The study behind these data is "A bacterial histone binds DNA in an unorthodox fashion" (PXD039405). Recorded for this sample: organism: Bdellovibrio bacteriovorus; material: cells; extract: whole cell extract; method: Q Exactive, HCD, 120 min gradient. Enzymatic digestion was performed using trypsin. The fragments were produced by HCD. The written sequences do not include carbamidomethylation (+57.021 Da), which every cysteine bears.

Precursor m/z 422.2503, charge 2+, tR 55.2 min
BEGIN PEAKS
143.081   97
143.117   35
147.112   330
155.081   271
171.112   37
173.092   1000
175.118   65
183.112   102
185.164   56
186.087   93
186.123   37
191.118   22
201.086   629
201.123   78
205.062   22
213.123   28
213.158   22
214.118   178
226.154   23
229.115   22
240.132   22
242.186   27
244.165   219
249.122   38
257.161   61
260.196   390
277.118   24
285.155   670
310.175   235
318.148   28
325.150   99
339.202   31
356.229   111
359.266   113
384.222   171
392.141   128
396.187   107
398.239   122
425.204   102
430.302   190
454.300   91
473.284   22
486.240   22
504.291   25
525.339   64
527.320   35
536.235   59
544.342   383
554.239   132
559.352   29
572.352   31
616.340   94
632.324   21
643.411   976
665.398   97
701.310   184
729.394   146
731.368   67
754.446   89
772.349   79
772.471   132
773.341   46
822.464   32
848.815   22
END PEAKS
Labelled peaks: 147.112 y1 +K, 260.196 y2 +L, 359.266 y3 +V, 430.302 y4 +A, 544.342 y5 +N, 643.411 y6 +V, 201.086 b2 +AE, 242.186 y2-H2O, 527.320 y5-NH3, 754.446 y7-H2O, 396.187 b4-H2O, 173.092 a2, 143.117 int(AV-CO), 171.112 int(AV), 185.164 int(VL-CO), 186.087 int(NA), 186.123 int(VN-CO), 201.123 int(EV-CO), 213.158 int(VL), 214.118 int(VN), 229.115 int(EV), 285.155 int(VNA), 384.222 int(VNAV), 398.239 int(NAVL)
Best candidate: AEVNAVLK, 0.99
PTMs: none
Elemental formula: C37H66N10O12
Calculated mass: 842.4862 Da
Precursor mass error: -0.1 ppm
Backbone bonds with an ion: 6 of 7
Protein match: Chemotaxis protein (B9G79_06760, A0A1Z3N797)
Protein positions: 87-94
Species: Bdellovibrio bacteriovorus
Measured neutral mass: 842.486 Da